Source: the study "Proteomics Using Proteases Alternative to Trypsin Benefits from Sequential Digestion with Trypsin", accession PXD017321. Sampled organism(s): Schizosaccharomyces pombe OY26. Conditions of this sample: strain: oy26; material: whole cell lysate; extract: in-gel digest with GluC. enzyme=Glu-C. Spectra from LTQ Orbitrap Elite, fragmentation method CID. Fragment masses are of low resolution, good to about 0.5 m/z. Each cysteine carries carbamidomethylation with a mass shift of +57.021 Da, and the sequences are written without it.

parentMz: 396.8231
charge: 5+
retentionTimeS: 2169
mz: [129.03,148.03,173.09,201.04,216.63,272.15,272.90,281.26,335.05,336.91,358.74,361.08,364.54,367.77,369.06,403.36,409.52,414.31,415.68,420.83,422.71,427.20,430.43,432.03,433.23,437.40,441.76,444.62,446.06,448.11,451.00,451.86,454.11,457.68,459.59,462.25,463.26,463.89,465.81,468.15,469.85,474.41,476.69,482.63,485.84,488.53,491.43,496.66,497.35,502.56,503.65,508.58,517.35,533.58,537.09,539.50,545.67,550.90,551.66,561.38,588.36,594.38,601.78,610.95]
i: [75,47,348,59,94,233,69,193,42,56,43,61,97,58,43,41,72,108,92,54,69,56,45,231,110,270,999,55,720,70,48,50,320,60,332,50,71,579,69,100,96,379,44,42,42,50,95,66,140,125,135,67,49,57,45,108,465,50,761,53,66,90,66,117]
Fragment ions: 148.03 (y1), 173.09 (a2), 201.04 (b2), 216.63 (y3²⁺), 281.26 (y4²⁺), 414.31 (y3-H2O), 432.03 (y3 or y7²⁺), 503.65 (b8²⁺), 561.38 (y4), 594.38 (y14³⁺)
What it could be:
1) SLKYTQRKLTAEERKE (near certain)
Modified residues: none; Molecular formula: C85H146N26O28; Monoisotopic mass: 1979.0800 Da; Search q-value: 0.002; Observed mass: 1979.079 Da; Residues the ladder does not order: S1-L2, K3-K8, L9-E12, R14-K15